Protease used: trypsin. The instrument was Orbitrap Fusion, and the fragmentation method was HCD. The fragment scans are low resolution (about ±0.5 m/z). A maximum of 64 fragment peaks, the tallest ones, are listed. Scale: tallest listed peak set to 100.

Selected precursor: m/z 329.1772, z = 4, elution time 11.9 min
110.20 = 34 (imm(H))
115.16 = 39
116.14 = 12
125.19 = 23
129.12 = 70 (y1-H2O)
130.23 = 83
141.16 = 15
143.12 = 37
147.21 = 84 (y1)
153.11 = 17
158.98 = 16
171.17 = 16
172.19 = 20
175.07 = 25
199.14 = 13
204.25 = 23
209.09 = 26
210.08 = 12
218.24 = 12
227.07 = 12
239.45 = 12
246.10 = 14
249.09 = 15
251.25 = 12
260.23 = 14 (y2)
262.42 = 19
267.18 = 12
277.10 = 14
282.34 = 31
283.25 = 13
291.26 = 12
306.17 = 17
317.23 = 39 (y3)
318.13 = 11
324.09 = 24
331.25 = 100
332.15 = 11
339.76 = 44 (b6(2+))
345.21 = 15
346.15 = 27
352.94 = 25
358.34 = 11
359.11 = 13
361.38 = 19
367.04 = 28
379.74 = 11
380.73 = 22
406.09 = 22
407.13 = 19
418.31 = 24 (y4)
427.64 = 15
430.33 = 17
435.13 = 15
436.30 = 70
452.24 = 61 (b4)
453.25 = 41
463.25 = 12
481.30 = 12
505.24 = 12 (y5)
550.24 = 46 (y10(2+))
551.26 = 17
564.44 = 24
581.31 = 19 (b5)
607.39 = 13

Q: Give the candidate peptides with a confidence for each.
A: KSVHEPMSTGLK (very high, 99%)